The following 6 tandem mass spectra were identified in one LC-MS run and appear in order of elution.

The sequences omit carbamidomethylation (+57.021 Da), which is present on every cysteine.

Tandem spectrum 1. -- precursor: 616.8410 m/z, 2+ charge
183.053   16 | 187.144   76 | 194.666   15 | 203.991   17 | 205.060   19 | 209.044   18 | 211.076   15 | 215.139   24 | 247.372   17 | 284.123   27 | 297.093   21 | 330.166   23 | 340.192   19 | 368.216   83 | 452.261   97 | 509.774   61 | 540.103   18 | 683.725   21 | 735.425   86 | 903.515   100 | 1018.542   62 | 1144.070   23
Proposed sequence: TIDPAPTHRPK
Assignment confidence: 90%
Matched peaks: 187.144 is a2; 215.139 is b2; 284.123 is int. DPA; 330.166 is b3; 368.216 is y6^2+; 452.261 is y8^2+; 509.774 is y9^2+; 735.425 is y6; 903.515 is y8; 1018.542 is y9

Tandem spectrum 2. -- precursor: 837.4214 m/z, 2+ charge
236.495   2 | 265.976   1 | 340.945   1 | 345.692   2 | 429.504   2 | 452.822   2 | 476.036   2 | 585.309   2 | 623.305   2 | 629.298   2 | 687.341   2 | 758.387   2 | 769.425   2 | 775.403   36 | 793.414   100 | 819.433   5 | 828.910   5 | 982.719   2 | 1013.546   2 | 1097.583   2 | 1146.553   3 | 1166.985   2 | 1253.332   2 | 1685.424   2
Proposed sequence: FGSEREQALAGPQGAR
Assignment confidence: 90%
Matched peaks: 585.309 is y6; 769.425 is y8; 828.910 is precursor-NH3^2+; 1097.583 is y11; 1146.553 is b11

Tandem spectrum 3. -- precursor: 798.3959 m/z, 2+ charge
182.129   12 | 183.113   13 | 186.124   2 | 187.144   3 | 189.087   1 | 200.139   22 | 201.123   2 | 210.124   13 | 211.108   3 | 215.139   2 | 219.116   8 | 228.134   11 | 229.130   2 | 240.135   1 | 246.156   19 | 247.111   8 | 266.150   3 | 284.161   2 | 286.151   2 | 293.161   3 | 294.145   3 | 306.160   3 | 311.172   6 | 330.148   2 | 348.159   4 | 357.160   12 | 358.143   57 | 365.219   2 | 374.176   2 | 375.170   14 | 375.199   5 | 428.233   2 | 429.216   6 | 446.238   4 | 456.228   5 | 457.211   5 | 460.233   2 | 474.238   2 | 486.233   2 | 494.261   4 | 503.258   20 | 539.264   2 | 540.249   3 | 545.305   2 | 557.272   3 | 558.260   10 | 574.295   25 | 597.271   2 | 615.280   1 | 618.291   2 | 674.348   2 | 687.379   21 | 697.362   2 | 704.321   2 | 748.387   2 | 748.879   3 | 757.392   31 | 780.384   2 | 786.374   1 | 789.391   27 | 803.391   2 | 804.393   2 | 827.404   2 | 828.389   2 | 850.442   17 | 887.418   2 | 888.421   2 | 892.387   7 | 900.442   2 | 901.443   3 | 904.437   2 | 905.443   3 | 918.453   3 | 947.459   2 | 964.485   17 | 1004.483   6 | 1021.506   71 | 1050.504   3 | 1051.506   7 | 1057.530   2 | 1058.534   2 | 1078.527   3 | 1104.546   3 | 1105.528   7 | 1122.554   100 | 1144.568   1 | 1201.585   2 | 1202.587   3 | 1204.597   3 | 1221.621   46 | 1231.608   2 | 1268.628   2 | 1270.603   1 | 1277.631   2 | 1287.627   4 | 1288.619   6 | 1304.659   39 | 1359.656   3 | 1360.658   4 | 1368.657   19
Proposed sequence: QVM[Oxidation]VTGNYLAGAEAR
Assignment confidence: 99%
Matched peaks: 183.113 is int. VT-H2O; 200.139 is a2; 201.123 is int. VT; 210.124 is b2-H2O; 211.108 is b2-NH3; 219.116 is int. VM[Oxidation]-CO; 228.134 is b2; 229.130 is y2-NH3; 246.156 is y2; 247.111 is int. VM[Oxidation]; 311.172 is b3-CH4SO; 330.148 is int. M[Oxidation]VT-H2O; 348.159 is int. M[Oxidation]VT; 357.160 is b3-H2O; 358.143 is b3-NH3; 375.170 is b3; 375.199 is y3; 446.238 is y4; 456.228 is b4-H2O; 457.211 is b4-NH3; 474.238 is b4; 486.233 is y5-NH3; 503.258 is y5; 557.272 is b5-H2O; 558.260 is b5-NH3; 574.295 is y6; 615.280 is b6-NH3; 687.379 is y7; 789.391 is precursor-H2O^2+; 850.442 is y8; 892.387 is b8-NH3; 947.459 is y9-NH3; 964.485 is y9; 1004.483 is b9-H2O; 1021.506 is y10; 1104.546 is y11-H2O; 1105.528 is y11-NH3; 1122.554 is y11; 1204.597 is y12-NH3; 1221.621 is y12; 1304.659 is y13-CH4SO; 1368.657 is y13

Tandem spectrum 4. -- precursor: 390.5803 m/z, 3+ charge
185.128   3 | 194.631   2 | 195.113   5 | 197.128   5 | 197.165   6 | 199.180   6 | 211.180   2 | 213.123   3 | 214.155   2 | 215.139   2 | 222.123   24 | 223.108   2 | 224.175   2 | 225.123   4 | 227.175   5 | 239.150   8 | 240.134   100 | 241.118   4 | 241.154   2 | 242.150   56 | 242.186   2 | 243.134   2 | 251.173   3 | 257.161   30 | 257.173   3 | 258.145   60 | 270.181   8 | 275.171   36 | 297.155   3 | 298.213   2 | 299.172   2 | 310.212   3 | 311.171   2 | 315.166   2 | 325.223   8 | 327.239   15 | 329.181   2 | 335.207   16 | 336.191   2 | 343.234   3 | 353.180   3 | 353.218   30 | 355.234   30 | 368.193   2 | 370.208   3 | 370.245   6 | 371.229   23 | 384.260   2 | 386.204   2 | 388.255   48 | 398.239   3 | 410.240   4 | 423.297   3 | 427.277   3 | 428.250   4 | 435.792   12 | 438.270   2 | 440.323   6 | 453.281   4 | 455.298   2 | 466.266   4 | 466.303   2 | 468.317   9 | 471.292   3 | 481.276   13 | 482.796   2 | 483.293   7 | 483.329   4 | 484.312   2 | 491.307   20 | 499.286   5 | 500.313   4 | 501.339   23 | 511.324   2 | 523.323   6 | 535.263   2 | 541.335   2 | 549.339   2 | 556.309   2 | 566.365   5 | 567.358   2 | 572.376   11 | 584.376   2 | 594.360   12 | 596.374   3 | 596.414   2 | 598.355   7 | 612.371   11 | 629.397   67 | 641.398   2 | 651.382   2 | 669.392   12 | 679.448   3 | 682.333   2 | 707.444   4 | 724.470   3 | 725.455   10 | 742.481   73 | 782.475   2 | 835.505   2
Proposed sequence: GIEKLGALLQK
Assignment confidence: 99%
Matched peaks: 185.128 is int. AL; 194.631 is y3^2+; 199.180 is int. LL-CO; 214.155 is int. LQ-CO; 215.139 is int. IE-CO; 225.123 is int. IE-H2O; 227.175 is int. LL; 242.150 is int. LQ; 242.186 is int. KL; 243.134 is int. IE; 251.173 is y4^2+; 257.161 is y2-H2O; 258.145 is y2-NH3; 275.171 is y2; 298.213 is int. ALL; 355.234 is int. LLQ; 370.245 is y3-H2O; 371.229 is y3-NH3; 388.255 is y3; 410.240 is b4-H2O; 427.277 is y8-NH3^2+; 428.250 is b4; 435.792 is y8^2+; 483.329 is y4-H2O; 484.312 is y4-NH3; 491.307 is y9-H2O^2+; 500.313 is y9^2+; 501.339 is y4; 523.323 is b5-H2O; 541.335 is b5; 572.376 is y5; 598.355 is b6; 612.371 is y6-NH3; 629.397 is y6; 641.398 is a7; 651.382 is b7-H2O; 669.392 is b7; 725.455 is y7-NH3; 742.481 is y7; 782.475 is b8

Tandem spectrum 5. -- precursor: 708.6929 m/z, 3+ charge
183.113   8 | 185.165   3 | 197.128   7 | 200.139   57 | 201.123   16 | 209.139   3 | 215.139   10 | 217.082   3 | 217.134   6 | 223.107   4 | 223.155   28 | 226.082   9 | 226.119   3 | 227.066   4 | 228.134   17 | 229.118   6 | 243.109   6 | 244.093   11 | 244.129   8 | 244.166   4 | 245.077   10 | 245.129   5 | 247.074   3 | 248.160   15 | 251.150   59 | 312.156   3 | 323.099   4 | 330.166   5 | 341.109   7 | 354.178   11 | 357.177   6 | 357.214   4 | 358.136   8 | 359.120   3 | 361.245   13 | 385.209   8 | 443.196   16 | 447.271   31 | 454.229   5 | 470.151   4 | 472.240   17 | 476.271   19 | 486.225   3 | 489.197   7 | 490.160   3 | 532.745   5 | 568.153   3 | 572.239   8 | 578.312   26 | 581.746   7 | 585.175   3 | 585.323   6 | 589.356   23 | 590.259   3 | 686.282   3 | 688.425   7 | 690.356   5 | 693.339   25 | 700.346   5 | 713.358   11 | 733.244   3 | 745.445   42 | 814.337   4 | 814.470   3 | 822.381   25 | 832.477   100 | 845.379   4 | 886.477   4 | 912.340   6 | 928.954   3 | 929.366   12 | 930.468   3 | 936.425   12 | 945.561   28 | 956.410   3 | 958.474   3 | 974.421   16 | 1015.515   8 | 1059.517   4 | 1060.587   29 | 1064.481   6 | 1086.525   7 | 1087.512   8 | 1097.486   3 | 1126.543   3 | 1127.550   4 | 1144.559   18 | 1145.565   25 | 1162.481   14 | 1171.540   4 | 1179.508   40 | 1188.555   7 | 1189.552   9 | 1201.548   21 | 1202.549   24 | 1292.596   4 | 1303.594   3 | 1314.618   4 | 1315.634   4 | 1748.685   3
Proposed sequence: HLPVMDENQDISGVLDITK
Assignment confidence: 99%
Matched peaks: 183.113 is int. IS-H2O; 197.128 is int. PV; 201.123 is int. IS; 215.139 is int. IT; 217.082 is int. DE-CO; 223.155 is a2; 226.082 is int. EN-H2O; 226.119 is int. SGV-H2O; 227.066 is int. DE-H2O; 229.118 is int. DI; 243.109 is int. NQ; 244.093 is int. EN; 244.129 is int. SGV; 245.077 is int. DE; 247.074 is int. MD; 248.160 is y2; 251.150 is b2; 312.156 is int. DIT-H2O; 330.166 is int. DIT; 341.109 is int. DEN-H2O; 357.177 is int. QDI; 357.214 is int. ISGV; 358.136 is int. NQD; 359.120 is int. DEN; 361.245 is y3; 385.209 is int. GVLD; 443.196 is int. PVMD; 447.271 is b4; 476.271 is y4; 490.160 is int. MDEN; 532.745 is b9^2+; 572.239 is int. PVMDE; 578.312 is b5; 581.746 is b10-NH3^2+; 589.356 is y5; 590.259 is b10^2+; 686.282 is int. PVMDEN; 688.425 is y6; 693.339 is b6; 745.445 is y7; 814.470 is y8-H2O; 822.381 is b7; 832.477 is y8; 928.954 is y17-NH3^2+; 936.425 is b8; 945.561 is y9; 1060.587 is y10; 1064.481 is b9; 1162.481 is b10-NH3; 1179.508 is b10; 1292.596 is b11

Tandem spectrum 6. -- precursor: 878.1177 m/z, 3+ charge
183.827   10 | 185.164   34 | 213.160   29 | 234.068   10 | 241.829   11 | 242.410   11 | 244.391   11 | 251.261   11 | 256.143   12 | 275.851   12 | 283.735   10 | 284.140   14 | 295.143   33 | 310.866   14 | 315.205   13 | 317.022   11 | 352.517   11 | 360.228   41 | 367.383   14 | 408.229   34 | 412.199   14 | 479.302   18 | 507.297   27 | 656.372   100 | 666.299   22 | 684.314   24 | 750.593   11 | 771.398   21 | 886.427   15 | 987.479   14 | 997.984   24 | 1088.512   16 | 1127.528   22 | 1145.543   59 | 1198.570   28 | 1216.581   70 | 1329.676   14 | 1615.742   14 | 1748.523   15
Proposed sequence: VIFFLPWQGNTIAGTTDDPAELAR
Assignment confidence: 90%
Matched peaks: 185.164 is a2; 213.160 is b2; 256.143 is int. PW-CO; 284.140 is int. PW; 295.143 is int. FF; 360.228 is b3; 408.229 is int. IFF; 412.199 is int. PWQ; 479.302 is a4; 507.297 is b4; 656.372 is y6; 684.314 is int. PWQGNT; 771.398 is y7; 886.427 is y8; 987.479 is y9; 997.984 is y19-H2O^2+; 1088.512 is y10; 1127.528 is y11-H2O; 1145.543 is y11; 1198.570 is y12-H2O; 1216.581 is y12; 1329.676 is y13

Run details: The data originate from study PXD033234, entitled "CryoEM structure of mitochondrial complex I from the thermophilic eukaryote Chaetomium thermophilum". Sample: Thermochaetoides thermophila. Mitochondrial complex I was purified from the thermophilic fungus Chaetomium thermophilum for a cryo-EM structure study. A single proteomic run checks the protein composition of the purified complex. Conditions of this sample: material: purified mitochondrial complex I. Enzymatic digestion was performed using trypsin. Measured on Orbitrap Fusion Lumos (HCD).